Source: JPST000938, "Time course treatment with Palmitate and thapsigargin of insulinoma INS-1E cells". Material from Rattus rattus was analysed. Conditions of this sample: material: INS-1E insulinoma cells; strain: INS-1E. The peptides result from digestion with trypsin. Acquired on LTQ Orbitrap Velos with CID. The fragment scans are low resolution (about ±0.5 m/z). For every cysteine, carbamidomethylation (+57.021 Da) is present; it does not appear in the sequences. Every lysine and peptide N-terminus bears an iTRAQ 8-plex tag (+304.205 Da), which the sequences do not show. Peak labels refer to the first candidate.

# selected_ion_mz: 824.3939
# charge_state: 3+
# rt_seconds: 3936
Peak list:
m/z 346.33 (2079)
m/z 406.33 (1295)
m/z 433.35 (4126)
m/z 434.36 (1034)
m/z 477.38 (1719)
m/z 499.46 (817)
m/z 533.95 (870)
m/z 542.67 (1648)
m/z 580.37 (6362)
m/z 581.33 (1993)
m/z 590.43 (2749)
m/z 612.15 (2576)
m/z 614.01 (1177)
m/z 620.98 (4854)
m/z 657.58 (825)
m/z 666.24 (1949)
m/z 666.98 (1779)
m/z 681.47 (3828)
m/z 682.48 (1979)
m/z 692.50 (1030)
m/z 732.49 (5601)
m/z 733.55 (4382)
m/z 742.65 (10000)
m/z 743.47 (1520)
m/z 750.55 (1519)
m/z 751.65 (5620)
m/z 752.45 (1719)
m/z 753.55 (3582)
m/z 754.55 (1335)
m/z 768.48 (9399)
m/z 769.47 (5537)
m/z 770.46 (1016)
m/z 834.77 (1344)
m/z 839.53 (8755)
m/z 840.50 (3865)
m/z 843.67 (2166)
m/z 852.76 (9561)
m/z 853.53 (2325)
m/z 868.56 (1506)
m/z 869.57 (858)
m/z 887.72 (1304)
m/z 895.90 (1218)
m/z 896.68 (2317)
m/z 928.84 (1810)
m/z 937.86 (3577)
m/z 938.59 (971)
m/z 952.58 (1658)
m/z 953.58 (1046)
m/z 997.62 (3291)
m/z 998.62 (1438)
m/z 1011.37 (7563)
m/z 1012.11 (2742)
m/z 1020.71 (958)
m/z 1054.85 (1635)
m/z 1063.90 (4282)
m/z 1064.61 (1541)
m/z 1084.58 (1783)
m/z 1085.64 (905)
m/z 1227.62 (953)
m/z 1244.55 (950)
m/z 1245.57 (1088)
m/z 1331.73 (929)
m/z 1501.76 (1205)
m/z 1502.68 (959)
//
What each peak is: 346.33 -> y3 +NGR; 433.35 -> y4 +S; 580.37 -> y5 +F; 681.47 -> y6 +T; 768.48 -> y7 +S; 839.53 -> y8 +A; 952.58 -> y9 +L; 1227.62 -> y12 +SST; 406.33 -> b1 +T; 477.38 -> b2 +A; 590.43 -> b3 +L; 753.55 -> b4 +Y; 868.56 -> b5 +D; 997.62 -> b6 +E; 1084.58 -> b7 +S; 1244.55 -> b8 +C; 1331.73 -> b9 +S; 852.76 -> b13^2+; 895.90 -> b14^2+ +S; 1063.90 -> b17^2+ +TFS; 750.55 -> y7-H2O; 1501.76 -> b11-H2O; 751.65 -> b11-H2O^2+; 843.67 -> b13-H2O^2+; 1011.37 -> b16-H2O^2+; 1054.85 -> b17-H2O^2+; 434.36 -> y4 isotope; 581.33 -> y5 isotope; 682.48 -> y6 isotope; 754.55 -> b4 isotope; 769.47 -> y7 isotope; 840.50 -> y8 isotope; 869.57 -> b5 isotope; 953.58 -> y9 isotope; 998.62 -> b6 isotope; 1085.64 -> b7 isotope; 1502.68 -> b11-H2O isotope
First choice: TALYDESCSSTLASTFSNGR [almost certain]
Precursor mass error: +0.4 ppm
Cleavages seen: 16 of 19
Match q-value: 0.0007
Stretches of unproven order: S10-T11, N18-R20